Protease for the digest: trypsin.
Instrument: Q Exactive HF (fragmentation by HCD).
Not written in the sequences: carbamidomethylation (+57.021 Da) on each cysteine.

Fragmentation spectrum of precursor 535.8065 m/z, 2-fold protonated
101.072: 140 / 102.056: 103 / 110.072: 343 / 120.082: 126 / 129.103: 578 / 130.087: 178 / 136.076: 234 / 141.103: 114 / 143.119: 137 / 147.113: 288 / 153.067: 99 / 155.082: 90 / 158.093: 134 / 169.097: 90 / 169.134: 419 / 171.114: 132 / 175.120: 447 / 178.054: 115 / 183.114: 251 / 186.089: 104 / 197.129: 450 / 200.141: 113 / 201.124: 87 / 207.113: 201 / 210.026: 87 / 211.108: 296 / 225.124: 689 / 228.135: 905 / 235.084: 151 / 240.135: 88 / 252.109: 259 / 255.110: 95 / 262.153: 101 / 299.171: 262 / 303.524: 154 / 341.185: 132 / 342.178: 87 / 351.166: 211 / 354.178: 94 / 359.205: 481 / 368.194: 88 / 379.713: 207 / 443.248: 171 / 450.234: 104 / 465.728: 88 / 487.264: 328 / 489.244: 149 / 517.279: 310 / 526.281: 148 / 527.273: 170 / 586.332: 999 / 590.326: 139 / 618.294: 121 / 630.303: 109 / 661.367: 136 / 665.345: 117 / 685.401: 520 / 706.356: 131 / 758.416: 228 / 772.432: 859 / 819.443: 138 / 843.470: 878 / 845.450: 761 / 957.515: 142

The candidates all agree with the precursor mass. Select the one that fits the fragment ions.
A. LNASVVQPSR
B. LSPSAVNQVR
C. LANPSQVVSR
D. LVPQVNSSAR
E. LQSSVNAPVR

A
Totals of matched b and y ions: 11 for A, 3 for B, 5 for C, 2 for D and 2 for E.

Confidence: high
Peaks accounted for: 101.072 -> immonium Q; 158.093 -> y1-NH3; 175.120 -> y1; 186.089 -> NA internal; 200.141 -> a2; 211.108 -> b2-NH3; 228.135 -> b2; 262.153 -> y2; 299.171 -> b3; 342.178 -> y3-NH3; 359.205 -> y3; 368.194 -> b4-H2O; 487.264 -> y4; 586.332 -> y5; 685.401 -> y6; 772.432 -> y7; 843.470 -> y8; 957.515 -> y9